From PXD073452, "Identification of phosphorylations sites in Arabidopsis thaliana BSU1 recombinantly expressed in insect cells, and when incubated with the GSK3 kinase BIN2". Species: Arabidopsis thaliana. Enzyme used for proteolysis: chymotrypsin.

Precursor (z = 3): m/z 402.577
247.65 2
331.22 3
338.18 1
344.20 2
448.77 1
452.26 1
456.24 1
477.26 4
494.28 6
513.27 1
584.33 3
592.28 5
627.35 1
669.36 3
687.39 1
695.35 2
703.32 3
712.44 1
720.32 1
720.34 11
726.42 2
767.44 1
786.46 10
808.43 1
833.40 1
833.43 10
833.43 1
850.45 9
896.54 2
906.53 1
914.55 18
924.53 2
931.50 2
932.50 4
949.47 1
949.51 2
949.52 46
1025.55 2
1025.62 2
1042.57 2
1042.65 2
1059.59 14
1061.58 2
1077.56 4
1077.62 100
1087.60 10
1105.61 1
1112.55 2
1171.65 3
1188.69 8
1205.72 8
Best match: KKVLQDRRY, probability 99%
Modified residues: none; Formula: C53H92N18O14; Theoretical neutral mass: 1204.7040 Da; Bond coverage: 5 of 8; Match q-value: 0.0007; Precursor neutral mass: 1204.709 Da; Termini: one end was not made by the enzyme; Order taken from the database: L4-D6, R8-Y9
Identified fragments:
247.65 2 y3++
331.22 3 ?
338.18 1 y2
344.20 2 ?
448.77 1 ?
452.26 1 ?
456.24 1 ?
477.26 4 y3-NH3
494.28 6 y3
513.27 1 int. LQDR
584.33 3 ?
592.28 5 y4-NH3
627.35 1 ?
669.36 3 ?
687.39 1 ?
695.35 2 ?
703.32 3 ?
712.44 1 b6
720.32 1 ?
720.34 11 y5-NH3
726.42 2 ?
767.44 1 ?
786.46 10 ?
808.43 1 ?
833.40 1 ?
833.43 10 y6-NH3
833.43 1 ?
850.45 9 y6
896.54 2 ?
906.53 1 ?
914.55 18 ?
924.53 2 ?
931.50 2 ?
932.50 4 y7-NH3
949.47 1 ?
949.51 2 ?
949.52 46 y7
1025.55 2 ?
1025.62 2 ?
1042.57 2 ?
1042.65 2 ?
1059.59 14 ?
1061.58 2 ?
1077.56 4 ?
1077.62 100 y8
1087.60 10 ?
1105.61 1 ?
1112.55 2 ?
1171.65 3 ?
1188.69 8 ?
1205.72 8 precursor